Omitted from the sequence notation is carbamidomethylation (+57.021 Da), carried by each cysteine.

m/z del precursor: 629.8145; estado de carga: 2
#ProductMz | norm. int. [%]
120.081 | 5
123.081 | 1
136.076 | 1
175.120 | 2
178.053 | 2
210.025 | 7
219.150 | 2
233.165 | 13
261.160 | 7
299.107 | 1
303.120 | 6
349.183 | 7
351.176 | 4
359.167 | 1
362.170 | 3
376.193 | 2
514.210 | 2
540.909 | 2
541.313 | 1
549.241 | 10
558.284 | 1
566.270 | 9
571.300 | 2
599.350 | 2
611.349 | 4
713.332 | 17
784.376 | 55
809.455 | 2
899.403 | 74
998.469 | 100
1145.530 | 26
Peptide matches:
1. IFVDAFW[Trp->Kynurenin]NSR [very likely, 90%]
Chemical formula: C59H83N15O16; Theoretical neutral mass: 1257.6142 Da; Cleavages seen: 8 of 9; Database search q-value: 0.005; From protein: Glycerol-3-phosphate acyltransferase (CHLRE_06g273250v5, H9CTH0); Residues: 311-320; Protein's organism: Chlamydomonas reinhardtii; Precursor neutral mass: 1257.614 Da; Order taken from the database: N8-S9
Peaks accounted for: 998.47 (y_8); 899.40 (y_7); 784.38 (y_6); 1145.53 (y_9); 713.33 (y_5); 233.17 (a_2); 549.24 (y_4-NH3); 566.27 (y_4); 261.16 (b_2); 120.08 (imm F); 362.17 (int. FVD); 376.19 (y_3); 175.12 (y_1); 359.17 (y_3-NH3)

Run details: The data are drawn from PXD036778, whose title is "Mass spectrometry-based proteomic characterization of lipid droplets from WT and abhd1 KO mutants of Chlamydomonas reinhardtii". Material from Chlamydomonas reinhardtii was analysed. Experimental condition: material: isolated lipid droplets; treatment: nitrogen starvation; genotype: wild type. The enzyme used for digestion was trypsin. Mass spectrometer: Q Exactive HF.